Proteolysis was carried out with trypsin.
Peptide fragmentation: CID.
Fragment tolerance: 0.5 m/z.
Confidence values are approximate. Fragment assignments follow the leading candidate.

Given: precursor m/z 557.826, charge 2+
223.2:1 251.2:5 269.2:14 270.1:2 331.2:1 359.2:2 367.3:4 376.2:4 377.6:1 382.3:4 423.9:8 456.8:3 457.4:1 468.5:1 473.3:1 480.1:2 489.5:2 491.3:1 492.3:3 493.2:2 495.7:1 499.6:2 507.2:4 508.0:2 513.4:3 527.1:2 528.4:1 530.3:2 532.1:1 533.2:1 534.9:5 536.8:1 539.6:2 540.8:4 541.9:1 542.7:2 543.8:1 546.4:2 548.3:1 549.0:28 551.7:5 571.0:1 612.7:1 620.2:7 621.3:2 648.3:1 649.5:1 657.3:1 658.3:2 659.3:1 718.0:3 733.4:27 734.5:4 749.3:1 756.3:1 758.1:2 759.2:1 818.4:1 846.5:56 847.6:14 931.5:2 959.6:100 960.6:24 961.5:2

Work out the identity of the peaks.
251.2 = y2-18; 269.2 = y2; 382.3 = y3; 549.0 = prec-18^2; 620.2 = b4; 621.3 = b4+i; 733.4 = b5; 734.5 = b5+i; 846.5 = b6; 847.6 = b6+i; 959.6 = b7; 960.6 = b7+i

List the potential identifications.
(tmt)-EGGFLLLH (99%)

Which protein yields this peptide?
Fatty acid synthase (FASN, P49327), residues 1338 to 1345.

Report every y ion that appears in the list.
y2 and y3.

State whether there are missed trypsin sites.
Missed sites: 0.

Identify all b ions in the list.
b4, b5, b6 and b7.